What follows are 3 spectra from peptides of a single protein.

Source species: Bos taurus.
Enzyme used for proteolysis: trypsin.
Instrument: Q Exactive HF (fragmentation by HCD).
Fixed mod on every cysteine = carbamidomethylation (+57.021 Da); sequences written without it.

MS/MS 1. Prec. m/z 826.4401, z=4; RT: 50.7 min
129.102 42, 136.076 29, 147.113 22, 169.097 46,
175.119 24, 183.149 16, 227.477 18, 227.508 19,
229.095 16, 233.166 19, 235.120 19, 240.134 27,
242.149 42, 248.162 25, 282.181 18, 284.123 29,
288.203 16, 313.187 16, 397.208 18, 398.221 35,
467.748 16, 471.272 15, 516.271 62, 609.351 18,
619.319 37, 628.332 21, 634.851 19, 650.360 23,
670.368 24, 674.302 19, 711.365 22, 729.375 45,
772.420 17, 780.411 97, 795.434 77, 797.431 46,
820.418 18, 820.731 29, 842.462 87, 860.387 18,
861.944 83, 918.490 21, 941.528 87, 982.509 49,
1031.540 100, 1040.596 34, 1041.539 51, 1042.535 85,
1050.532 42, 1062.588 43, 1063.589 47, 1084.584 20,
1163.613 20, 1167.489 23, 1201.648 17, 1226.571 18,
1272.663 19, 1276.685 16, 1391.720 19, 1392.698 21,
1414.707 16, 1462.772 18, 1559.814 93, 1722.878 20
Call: KEVGDVTIVVNNAGAIYPADLLSTKDEEITK (prob. 0.99)
Ions assigned: y1 +K 147.113, y2 +T 248.162, y5 +EEI 619.319, y9 1050.532, y10 +L 1163.613, y11 +L 1276.685, y12 +D 1391.720, y13 +A 1462.772, y14 +P 1559.814, y14++ 780.411, y15 +Y 1722.878, y15++ 861.944, y16++ +I 918.490, y18++ +GA 982.509, b6 628.332, b7 +T 729.375, b8 +I 842.462, b9 +V 941.528, b9++ 471.272, b10 +V 1040.596, b12++ +NN 634.851, b13++ +A 670.368, y1-H2O 129.102, b2-H2O 240.134, b4-NH3 397.208, b7-H2O 711.365, int PA 169.097, int NN 229.095, int GAI 242.149, int PAD 284.123, int VVN 313.187, Y immonium 136.076
Probable second peptide in the scan: EKEQCCVSLAAGLPHFSAGIFR, 3+, precursor 826.41. Ions: y1 175.119, y6 650.360, y7 797.431, y9 1031.540, y11 1201.648

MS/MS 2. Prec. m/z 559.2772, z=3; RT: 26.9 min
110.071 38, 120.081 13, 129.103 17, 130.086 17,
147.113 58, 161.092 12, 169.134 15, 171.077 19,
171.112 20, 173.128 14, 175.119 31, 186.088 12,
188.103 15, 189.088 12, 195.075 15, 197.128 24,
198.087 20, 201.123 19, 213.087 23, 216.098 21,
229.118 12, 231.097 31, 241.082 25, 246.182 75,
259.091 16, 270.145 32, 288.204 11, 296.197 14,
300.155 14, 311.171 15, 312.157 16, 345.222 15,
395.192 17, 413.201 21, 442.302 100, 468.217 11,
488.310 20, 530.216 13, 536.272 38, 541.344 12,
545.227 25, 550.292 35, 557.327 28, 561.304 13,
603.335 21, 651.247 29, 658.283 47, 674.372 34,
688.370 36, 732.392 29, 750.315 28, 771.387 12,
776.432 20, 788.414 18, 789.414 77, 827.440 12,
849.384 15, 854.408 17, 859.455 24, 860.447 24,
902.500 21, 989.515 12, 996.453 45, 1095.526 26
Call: LGATTHVFVVDCSNR (prob. 0.99)
Ions assigned: y1 +R 175.119, y5 651.247, y6 +V 750.315, y7 +V 849.384, y8 +F 996.453, y9 +V 1095.526, b2 +LG 171.112, b8 827.440, H immonium 110.071, F immonium 120.081
Probable second peptide in the scan: QSLTMDPVVK, 2+, precursor 559.30. Ions: y1 147.113, b2 216.098, y2 246.182, y4 442.302, y5 557.327, y6 688.370, y7 789.414, y8 902.500

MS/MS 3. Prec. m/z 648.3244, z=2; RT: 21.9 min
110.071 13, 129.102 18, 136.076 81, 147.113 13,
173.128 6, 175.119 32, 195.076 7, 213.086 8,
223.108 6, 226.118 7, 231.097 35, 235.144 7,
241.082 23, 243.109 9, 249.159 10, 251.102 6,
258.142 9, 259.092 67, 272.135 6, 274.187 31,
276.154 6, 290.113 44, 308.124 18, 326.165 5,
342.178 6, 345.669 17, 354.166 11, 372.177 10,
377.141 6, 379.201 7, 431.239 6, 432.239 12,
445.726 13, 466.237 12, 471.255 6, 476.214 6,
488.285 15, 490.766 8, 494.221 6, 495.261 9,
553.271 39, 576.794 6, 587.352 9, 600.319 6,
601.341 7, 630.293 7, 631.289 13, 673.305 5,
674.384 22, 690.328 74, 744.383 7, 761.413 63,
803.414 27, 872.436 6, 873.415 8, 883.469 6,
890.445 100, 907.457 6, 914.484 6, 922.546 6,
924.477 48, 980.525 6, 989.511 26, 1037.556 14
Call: EEIYSSVNQVK (prob. 0.99)
Ions assigned: y1 +K 147.113, y4 +NQV 488.285, y5 +V 587.352, y6 +S 674.384, y7 +S 761.413, y8 +Y 924.477, y9 +I 1037.556, b2 +EE 259.092, b3 +I 372.177, y1-H2O 129.102, y4-NH3 471.255, y7-NH3 744.383, y8-NH3 907.457, b2-H2O 241.082, b3-H2O 354.166, a2 231.097, int VNQ 342.178, Y immonium 136.076

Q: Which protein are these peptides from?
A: 17beta-estradiol 17-dehydrogenase (HSD17B13, Q29RS1).

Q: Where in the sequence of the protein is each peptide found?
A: LGATTHVFVVDCSNR (83-97), EEIYSSVNQVK (98-108), KEVGDVTIVVNNAGAIYPADLLSTKDEEITK (109-139).

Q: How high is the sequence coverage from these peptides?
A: They account for 57 of the protein's 300 residues (19%).